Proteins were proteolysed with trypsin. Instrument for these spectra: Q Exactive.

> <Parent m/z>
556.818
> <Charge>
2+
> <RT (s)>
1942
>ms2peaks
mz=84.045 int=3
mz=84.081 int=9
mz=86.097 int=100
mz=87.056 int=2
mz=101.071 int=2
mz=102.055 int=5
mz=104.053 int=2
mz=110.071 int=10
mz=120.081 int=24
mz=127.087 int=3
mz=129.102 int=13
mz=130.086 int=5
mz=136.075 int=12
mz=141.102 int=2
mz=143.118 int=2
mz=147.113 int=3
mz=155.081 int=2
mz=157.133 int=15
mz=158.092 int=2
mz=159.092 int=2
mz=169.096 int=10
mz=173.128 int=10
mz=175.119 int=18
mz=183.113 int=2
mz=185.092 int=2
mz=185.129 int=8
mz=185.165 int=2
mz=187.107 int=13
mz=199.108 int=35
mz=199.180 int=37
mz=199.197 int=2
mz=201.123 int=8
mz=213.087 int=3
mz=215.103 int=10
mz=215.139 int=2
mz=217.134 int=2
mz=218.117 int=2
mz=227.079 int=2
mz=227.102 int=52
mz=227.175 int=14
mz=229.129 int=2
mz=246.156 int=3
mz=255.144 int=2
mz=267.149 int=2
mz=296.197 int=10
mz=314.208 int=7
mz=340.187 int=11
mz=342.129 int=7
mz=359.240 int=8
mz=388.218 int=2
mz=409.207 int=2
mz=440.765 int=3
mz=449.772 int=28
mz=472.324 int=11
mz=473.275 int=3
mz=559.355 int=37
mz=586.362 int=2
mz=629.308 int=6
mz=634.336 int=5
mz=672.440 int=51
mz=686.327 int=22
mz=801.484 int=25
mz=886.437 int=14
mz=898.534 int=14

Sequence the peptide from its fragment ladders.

At charge 2+, a precursor m/z of 556.818 gives a neutral mass of 1111.621 Da.

y ladder, starting at 19.018 for water plus a proton, read from the C-terminus:
y1 175.119: +156.101 = R
y2 246.156: +71.037 = A
y3 359.240: +113.084 = L/I
y4 472.324: +113.084 = L/I
y5 559.355: +87.031 = S
y6 672.440: +113.085 = L/I
y7 801.484: +129.044 = E
y8 898.534: +97.050 = P
Difference between MH+ and the last y ion: 214.09 = possibly D + V

Combined: [214.09]PELSLLAR. These steps give only the mass of each gap. Each L may be isoleucine.

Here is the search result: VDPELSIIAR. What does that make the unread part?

The gap of 214.09 is VD, calculated 214.095.
Its calculated mass is 1111.624 Da, and the precursor gives 1111.621.

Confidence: 99%
Peak annotations: 84.045 is imm. E-H2O | 86.097 is imm. L/I | 102.055 is imm. E | 157.133 is internal-IA-CO | 158.092 is y1-NH3 | 173.128 is internal-LS-CO | 175.119 is y1 | 183.113 is internal-LS-H2O | 185.092 is internal-DP-CO | 185.129 is internal-IA | 187.107 is a2 | 199.108 is internal-PE-CO | 199.180 is internal-II-CO | 201.123 is internal-LS | 213.087 is internal-DP | 215.103 is b2 | 227.102 is internal-PE | 227.175 is internal-II | 229.129 is y2-NH3 | 246.156 is y2 | 296.197 is internal-LSI-H2O | 314.208 is internal-LSI | 340.187 is internal-PEL | 342.129 is internal-DPE | 359.240 is y3 | 440.765 is y8-H2O++ | 449.772 is y8++ | 472.324 is y4 | 559.355 is y5 | 672.440 is y6 | 801.484 is y7 | 898.534 is y8